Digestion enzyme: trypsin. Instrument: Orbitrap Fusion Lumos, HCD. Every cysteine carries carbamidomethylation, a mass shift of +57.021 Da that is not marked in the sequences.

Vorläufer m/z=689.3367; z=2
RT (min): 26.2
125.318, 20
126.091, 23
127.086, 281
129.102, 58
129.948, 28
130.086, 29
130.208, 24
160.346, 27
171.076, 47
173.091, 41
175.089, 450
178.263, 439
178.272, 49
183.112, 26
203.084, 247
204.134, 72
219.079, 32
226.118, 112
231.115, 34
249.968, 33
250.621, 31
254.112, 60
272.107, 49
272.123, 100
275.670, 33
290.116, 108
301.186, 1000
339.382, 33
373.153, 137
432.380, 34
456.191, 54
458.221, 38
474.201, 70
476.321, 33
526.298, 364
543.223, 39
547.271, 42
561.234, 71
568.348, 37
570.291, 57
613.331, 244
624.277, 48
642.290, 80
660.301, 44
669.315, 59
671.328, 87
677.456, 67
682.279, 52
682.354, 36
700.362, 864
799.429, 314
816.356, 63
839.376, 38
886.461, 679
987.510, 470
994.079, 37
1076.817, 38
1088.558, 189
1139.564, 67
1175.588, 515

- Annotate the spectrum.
  301.186  y3
700.362  y7
886.461  y9
1175.588  y12
987.510  y10
175.089  a2
526.298  y5
799.429  y8
203.084  b2
613.331  y6
1088.558  y11
373.153  b4-H2O
226.118  internal PQ
290.116  b3
272.123  internal SSP
204.134  y2
561.234  b6-H2O
474.201  b5-H2O
254.112  internal SSP-H2O
129.102  y1-H2O
272.107  b3-H2O
660.301  b7-H2O
682.354  y7-H2O
219.079  internal MS
130.086  y1-NH3

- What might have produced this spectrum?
  AMSTTSVSSPQPGK
Estimated confidence: high
Lower-ranked matches: none

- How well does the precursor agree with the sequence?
  A theoretical m/z of 689.3376 puts the error at -1.3 ppm.